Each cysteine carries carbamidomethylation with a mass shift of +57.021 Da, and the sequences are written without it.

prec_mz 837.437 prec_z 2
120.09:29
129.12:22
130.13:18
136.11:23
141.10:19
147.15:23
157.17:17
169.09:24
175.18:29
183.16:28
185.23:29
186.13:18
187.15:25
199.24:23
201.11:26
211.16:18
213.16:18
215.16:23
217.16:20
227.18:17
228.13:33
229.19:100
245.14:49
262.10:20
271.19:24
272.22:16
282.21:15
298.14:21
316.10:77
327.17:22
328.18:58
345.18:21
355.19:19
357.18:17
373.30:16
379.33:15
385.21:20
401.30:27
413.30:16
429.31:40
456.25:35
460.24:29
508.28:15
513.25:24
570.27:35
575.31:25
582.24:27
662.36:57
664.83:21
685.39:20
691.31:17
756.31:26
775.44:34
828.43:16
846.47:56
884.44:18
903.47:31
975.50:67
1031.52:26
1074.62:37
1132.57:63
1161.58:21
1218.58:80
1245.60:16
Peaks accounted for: 147.15: y1+ +K | 373.30: y3+ +LL | 460.24: y4+ +S | 575.31: y5+ +D | 662.36: y6+ +S | 775.44: y7+ +I | 846.47: y8+ +A | 975.50: y9+ +E | 1074.62: y10+ +V | 1161.58: y11+ +S | 1218.58: y12+ +G | 229.19: b2+ +[Acetyl]-AD | 328.18: b3+ +V | 456.25: b4+ +Q | 513.25: b5+ +G | 129.12: y1-H2O+ | 355.19: y3-H2O+ | 582.24: b6-H2O+ | 201.11: a2+
Peptide: [Acetyl]-ADVQGSVEAISDSLLK
Probability: 85%
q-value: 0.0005; Measured neutral mass: 1672.859 Da; Stretches of unproven order: A1-D2

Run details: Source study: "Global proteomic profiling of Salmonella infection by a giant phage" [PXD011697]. organism=Salmonella phage SPN3US. Sample conditions: material: cells; medium: M9CA medium with glucose. Digestion: trypsin. Source instrument: Orbitrap Fusion Lumos. Expect fragment mass errors of up to 0.5 m/z.